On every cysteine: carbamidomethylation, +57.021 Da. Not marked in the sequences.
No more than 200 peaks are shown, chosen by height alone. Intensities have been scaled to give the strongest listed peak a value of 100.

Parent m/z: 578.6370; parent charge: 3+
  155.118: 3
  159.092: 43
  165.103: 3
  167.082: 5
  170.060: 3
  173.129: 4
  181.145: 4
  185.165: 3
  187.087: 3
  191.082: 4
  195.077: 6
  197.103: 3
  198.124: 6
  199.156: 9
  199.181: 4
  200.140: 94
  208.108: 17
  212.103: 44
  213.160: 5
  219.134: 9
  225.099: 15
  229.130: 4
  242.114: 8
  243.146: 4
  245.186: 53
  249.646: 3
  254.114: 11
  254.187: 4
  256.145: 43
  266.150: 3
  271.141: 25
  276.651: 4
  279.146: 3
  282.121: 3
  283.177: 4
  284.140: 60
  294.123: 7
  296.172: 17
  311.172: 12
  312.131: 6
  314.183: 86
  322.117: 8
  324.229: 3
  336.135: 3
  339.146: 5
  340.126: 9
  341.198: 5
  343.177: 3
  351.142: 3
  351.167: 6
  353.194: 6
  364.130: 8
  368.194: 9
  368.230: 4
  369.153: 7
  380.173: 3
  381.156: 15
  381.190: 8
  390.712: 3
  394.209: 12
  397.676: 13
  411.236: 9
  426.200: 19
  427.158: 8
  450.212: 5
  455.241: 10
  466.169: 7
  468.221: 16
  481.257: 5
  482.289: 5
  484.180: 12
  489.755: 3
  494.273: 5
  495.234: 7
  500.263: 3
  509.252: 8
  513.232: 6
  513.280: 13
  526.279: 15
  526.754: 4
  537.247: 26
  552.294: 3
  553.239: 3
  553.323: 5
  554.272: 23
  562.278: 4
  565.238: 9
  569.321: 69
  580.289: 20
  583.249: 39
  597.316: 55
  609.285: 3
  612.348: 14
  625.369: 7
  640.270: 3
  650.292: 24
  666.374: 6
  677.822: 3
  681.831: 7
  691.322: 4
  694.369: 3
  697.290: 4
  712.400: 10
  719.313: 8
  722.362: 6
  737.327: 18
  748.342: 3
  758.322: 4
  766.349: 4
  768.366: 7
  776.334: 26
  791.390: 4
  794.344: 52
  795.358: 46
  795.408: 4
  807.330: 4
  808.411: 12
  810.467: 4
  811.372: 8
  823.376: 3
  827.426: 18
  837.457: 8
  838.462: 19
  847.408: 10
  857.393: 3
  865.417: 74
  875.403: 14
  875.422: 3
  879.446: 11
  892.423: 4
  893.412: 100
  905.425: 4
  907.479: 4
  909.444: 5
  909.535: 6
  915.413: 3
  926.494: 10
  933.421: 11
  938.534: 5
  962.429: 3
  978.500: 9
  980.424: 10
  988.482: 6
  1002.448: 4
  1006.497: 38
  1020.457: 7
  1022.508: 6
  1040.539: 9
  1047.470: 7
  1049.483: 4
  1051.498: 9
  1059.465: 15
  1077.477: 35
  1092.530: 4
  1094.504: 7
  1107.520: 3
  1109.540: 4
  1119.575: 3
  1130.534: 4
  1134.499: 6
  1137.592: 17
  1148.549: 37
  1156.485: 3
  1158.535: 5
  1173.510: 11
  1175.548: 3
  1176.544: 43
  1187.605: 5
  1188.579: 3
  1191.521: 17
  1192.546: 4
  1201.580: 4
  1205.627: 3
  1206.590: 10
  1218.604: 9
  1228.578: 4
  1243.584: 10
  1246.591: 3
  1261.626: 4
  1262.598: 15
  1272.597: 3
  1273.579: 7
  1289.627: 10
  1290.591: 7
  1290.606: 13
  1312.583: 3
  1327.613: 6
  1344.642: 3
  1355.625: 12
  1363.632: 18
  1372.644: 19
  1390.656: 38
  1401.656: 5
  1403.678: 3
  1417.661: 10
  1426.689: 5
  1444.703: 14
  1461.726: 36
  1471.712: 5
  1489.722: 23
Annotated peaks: 159.092 -> Imm-W, 200.140 -> b2, 245.186 -> y2, 282.121 -> int. HSG, 294.123 -> int. SHS-H2O, 296.172 -> b3-H2O, 311.172 -> int. PNV, 312.131 -> int. SHS, 314.183 -> b3, 322.117 -> int. DSH-H2O, 340.126 -> int. DSH, 369.153 -> int. SHSG, 381.190 -> int. PWP, 394.209 -> b4-NH3, 411.236 -> b4, 426.200 -> int. PNVD, 427.158 -> int. DSHS, 495.234 -> int. NPWP, 513.232 -> int. PNVDS, 526.279 -> int. KNPW, 569.321 -> a5, 580.289 -> b5-NH3, 597.316 -> b5, 625.369 -> y6, 650.292 -> int. PNVDSH, 666.374 -> a6, 694.369 -> b6, 712.400 -> y7, 791.390 -> b7-NH3, 808.411 -> b7, 827.426 -> y8, 907.479 -> b8, 926.494 -> y9, 1022.508 -> b9, 1040.539 -> y10, 1109.540 -> b10, 1119.575 -> y11-H2O, 1137.592 -> y11, 1218.604 -> a11, 1228.578 -> b11-H2O, 1246.591 -> b11, 1372.644 -> b13-H2O, 1390.656 -> b13, 1461.726 -> a14, 1471.712 -> b14-H2O, 1489.722 -> b14
Peptide: AKNPWPNVDSHSGVLL, probability 99%
Mass error: -0.3 ppm; Matched intensity: 35%; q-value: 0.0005; Protein: Probable citrate synthase, mitochondrial (cts-1, P34575); Protein positions: 396-411; Organism: Caenorhabditis elegans; Measured neutral mass: 1732.889 Da; Order not shown by the fragments: A1-K2, S12-G13

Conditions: Organism: Caenorhabditis elegans. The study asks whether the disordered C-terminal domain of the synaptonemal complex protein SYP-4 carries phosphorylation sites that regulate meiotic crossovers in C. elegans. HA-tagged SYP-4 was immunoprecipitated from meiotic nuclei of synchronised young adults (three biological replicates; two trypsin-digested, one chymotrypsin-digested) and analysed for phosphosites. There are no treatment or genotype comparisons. The sample: strain: syp-4::ha(ie29); gfp::cosa-1(meIs8); genotype: HA-tagged SYP-4, GFP-tagged COSA-1; material: meiotic nuclei from germline; time: young adult (48 hours after L1); medium: peptone-enriched nematode growth medium with E. coli OP50; treatment: bait: anti-HA antibody (SYP-4::HA); extract: anti-HA immunoprecipitation, in-gel digestion. Protease used: chymotrypsin.